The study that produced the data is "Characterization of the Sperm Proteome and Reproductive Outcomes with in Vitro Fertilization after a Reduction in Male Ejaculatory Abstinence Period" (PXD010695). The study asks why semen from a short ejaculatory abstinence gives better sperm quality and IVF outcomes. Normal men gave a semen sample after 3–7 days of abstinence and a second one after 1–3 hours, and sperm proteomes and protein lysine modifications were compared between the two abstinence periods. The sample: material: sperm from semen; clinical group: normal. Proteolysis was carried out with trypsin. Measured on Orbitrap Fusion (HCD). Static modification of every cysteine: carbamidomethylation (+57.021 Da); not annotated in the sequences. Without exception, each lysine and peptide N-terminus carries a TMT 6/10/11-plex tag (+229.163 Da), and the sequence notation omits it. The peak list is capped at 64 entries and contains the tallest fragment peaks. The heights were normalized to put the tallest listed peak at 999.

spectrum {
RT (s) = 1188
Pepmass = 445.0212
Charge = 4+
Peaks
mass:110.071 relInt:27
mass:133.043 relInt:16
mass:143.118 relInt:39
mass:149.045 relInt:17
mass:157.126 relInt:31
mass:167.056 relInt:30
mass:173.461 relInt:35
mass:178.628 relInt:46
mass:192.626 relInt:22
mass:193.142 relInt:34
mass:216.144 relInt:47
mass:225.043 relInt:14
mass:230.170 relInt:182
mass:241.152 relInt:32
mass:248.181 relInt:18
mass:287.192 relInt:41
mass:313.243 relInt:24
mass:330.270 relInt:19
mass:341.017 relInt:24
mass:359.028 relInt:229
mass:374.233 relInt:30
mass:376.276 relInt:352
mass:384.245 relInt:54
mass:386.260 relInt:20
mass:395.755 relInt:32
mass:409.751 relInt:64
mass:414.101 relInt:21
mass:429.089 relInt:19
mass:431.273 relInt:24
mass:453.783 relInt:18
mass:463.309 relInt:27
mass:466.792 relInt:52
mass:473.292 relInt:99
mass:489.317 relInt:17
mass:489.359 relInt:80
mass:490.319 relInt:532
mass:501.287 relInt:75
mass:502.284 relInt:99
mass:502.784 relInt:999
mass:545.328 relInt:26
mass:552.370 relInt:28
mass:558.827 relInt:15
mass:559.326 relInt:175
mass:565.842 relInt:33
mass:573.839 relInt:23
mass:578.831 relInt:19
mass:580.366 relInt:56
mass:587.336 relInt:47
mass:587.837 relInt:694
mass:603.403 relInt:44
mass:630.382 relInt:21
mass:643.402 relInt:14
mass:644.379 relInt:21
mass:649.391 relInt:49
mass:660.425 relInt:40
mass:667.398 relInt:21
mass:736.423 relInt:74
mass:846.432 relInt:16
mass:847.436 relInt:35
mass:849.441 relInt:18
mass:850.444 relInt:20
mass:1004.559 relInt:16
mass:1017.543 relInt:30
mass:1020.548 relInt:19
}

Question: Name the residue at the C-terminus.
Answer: Lysine (K)

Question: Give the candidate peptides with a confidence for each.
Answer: KCAADLGLNK (99%)

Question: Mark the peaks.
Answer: 376.276 y(1); 490.319 y(2); 603.403 y(3); 660.425 y(4); 374.233 b(2) 2+; 409.751 b(3) 2+; 1004.559 b(5); 502.784 b(5) 2+; 559.326 b(6) 2+; 587.837 b(7) 2+; 644.379 b(8) 2+; 473.292 y(2)-NH3; 643.402 y(4)-NH3; 578.831 b(7)-H2O 2+; 133.043 immonium C(cam); 230.170 cleaved tag

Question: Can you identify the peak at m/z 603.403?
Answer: The peak at m/z 603.403 is y(3): the last 3 residues (LNK), charge 1+.

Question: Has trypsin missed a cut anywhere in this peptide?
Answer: 1 skipped, after K1.

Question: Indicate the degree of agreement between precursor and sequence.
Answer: Using the theoretical m/z of 445.0207, one obtains an error of +1.2 ppm.